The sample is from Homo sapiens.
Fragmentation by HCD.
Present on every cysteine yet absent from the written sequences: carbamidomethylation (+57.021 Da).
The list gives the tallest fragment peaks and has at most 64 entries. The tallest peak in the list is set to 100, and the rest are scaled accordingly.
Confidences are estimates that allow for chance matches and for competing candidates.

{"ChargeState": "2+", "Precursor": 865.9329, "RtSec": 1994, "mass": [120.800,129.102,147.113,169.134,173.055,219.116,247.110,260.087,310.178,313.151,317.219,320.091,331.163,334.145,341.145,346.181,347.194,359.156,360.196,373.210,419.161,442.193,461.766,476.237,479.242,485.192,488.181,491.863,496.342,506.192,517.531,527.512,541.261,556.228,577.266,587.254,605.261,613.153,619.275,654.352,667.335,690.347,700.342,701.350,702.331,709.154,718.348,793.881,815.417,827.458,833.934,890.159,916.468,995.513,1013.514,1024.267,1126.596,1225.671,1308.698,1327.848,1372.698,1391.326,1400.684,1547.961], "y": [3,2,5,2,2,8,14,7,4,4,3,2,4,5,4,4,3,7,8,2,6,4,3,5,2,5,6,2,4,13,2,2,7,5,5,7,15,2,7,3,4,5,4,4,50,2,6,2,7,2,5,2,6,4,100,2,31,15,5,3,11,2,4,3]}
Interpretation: GDSVM(ox)VLPTIPEEEAK
Reliability: almost certain, 99%
Formula: C74H123N17O28S
Precursor mass error: +3.9 ppm
Intensity explained: 82%
Cleavages seen: 13 of 15
Precursor neutral mass: 1729.851 Da
Order taken from the database: G1-D2, E14-A15
Ions assigned:
- 129.10: y1-H2O
- 147.11: y1
- 173.06: b2
- 219.12: VM(ox)-CO internal
- 247.11: VM(ox) internal
- 260.09: b3
- 331.16: a4
- 334.15: SVM(ox) internal
- 341.15: b4-H2O
- 346.18: VM(ox)V internal
- 347.19: y3
- 359.16: b4
- 360.20: M(ox)VL internal
- 442.19: b5-CH4SO
- 476.24: y4
- 485.19: PEEE internal
- 488.18: b5-H2O
- 506.19: b5
- 541.26: b6-CH4SO
- 556.23: PEEEA internal
- 577.27: a6
- 587.25: b6-H2O
- 605.26: b6
- 654.35: b7-CH4SO
- 667.34: PTIPEE internal
- 690.35: a7
- 700.34: b7-H2O
- 702.33: y6
- 718.35: b7
- 815.42: y7
- 833.93: p-CH4SO^2
- 916.47: y8
- 995.51: y9-H2O
- 1013.51: y9
- 1126.60: b11
- 1225.67: y11
- 1372.70: y12